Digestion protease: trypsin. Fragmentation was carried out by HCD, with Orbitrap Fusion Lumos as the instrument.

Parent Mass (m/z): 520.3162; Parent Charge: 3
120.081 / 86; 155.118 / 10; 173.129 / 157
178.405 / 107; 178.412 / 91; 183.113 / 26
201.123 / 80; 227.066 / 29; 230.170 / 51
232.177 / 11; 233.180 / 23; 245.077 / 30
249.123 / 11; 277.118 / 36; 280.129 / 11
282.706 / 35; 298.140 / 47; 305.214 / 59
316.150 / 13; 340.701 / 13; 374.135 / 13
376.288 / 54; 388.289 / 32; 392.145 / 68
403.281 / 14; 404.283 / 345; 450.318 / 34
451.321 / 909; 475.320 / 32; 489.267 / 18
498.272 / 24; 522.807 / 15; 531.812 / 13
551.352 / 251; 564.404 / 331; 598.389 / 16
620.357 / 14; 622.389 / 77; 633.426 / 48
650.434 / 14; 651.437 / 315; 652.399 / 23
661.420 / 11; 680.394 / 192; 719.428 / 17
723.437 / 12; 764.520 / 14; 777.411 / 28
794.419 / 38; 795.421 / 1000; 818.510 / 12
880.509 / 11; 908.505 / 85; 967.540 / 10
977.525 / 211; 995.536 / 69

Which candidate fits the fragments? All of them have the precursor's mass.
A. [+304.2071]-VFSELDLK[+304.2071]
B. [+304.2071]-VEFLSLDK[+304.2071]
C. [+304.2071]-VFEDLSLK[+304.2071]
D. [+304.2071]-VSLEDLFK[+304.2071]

C, which is [+304.2071]-VFEDLSLK[+304.2071].

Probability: 0.99
What each peak is: 451.321 y1, 564.404 y2, 282.706 y2++, 651.437 y3, 764.520 y4, 404.283 b1, 551.352 b2, 680.394 b3, 795.421 b4, 908.505 b5, 995.536 b6, 633.426 y3-H2O, 777.411 b4-H2O, 977.525 b6-H2O, 376.288 a1, 652.399 a3, 880.509 a5, 967.540 a6, 173.129 int(LS-CO), 183.113 int(LS-H2O), 201.123 int(LS), 227.066 int(ED-H2O), 245.077 int(ED), 249.123 int(FE-CO), 277.118 int(FE), 298.140 int(DLS-H2O), 316.150 int(DLS), 374.135 int(FED-H2O), 392.145 int(FED), 120.081 F immonium, 305.214 intact tag